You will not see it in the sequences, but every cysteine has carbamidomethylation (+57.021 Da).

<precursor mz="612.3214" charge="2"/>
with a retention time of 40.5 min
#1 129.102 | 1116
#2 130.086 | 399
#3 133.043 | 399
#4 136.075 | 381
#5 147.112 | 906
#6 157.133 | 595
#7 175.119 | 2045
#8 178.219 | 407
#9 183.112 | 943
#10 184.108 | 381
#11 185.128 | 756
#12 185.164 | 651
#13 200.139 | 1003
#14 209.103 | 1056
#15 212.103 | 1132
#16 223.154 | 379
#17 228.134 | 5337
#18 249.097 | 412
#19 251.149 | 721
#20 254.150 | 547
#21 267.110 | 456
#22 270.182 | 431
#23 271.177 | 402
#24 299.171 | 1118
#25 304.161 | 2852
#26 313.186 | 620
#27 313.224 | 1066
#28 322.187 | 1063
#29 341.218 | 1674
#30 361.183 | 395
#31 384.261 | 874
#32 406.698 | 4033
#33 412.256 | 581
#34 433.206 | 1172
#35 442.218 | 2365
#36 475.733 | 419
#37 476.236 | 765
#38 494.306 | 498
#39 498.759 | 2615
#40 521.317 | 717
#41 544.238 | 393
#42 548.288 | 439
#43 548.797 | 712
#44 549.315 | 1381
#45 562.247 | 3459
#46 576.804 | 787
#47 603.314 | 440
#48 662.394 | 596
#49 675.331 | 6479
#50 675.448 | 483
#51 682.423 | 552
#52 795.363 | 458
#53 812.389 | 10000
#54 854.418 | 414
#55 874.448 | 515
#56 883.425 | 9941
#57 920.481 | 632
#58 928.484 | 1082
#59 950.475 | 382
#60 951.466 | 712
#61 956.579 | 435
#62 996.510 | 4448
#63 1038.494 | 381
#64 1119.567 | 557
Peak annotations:
157.13  internal LA-CO
175.12  y1
185.13  internal LA
200.14  a3
209.10  internal AH
223.15  internal HL-CO
228.13  b3
251.15  internal HL
270.18  internal GVL
304.16  y2
313.22  a4
322.19  internal LAH
341.22  b4
384.26  a5
406.70  y6++
412.26  b5
433.21  y3
442.22  y7++
498.76  y8++
521.32  a6
544.24  y4-H2O
548.29  y9++
549.32  b6
562.25  y4
576.80  y10++
603.31  parent-H2O++
662.39  b7
675.33  y5
795.36  y6-NH3
812.39  y6
883.43  y7
920.48  b9
996.51  y8
Peptide call: AGVLAHLEEER
Confidence: 0.99
Molecular formula: C52H86N16O18
Theoretical neutral mass: 1222.6306 Da
Mass error: -1.9 ppm
Share of listed intensity explained: 79%
Bonds covered: 10 of 10
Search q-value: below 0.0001

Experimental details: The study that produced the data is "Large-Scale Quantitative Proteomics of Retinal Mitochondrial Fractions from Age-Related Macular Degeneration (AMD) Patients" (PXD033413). Source organism: Homo sapiens. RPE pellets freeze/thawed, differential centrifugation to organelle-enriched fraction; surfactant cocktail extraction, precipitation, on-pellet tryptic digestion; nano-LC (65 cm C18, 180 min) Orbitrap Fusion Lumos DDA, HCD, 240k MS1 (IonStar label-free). Digested with trypsin. Instrument = Orbitrap Fusion Lumos.